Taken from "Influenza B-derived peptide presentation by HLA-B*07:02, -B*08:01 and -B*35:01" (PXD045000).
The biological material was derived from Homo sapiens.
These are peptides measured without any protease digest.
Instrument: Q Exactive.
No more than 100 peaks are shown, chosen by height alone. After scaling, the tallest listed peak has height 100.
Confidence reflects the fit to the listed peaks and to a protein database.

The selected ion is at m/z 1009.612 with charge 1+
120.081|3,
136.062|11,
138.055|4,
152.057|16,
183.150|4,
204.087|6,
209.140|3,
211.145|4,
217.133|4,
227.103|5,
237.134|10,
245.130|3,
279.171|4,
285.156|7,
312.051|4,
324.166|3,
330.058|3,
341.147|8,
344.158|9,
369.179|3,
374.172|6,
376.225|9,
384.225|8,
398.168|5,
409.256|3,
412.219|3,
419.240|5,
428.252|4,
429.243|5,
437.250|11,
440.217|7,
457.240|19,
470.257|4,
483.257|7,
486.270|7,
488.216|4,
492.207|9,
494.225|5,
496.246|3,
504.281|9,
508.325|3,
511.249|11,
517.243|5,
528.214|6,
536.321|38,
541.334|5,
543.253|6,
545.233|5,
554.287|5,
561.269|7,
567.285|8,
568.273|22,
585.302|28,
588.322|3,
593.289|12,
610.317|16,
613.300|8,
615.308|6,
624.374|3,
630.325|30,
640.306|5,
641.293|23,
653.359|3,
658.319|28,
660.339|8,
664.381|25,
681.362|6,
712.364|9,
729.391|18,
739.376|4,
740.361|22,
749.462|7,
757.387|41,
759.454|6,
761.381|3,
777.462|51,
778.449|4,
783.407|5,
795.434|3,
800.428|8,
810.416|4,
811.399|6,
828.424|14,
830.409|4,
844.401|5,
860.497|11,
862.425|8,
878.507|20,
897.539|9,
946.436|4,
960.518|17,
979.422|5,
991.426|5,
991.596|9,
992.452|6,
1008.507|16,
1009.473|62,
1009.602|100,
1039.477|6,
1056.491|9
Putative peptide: HVSLVQLTL (confidence 0.99)
Mods: none
Observed mass: 1008.605 Da
Assignments: a2 (209.140) | b2 (237.134) | b3 (324.166) | a4 (409.256) | b4-H2O (419.240) | internal SLVQ (428.252) | b4 (437.250) | a5 (508.325) | b5 (536.321) | b6 (664.381) | a7 (749.462) | b7-H2O (759.454) | b7 (777.462) | b8-H2O (860.497) | b8 (878.507) | prec-H2O (991.596) | prec (1009.602)
Apparently also in the isolation window: FPENGLVAY (1+, m/z 1009.50): b2 (245.130) | b3 (374.172) | b4 (488.216) | b5 (545.233) | b6 (658.319) | b7 (757.387) | b8 (828.424) | y8 (862.425)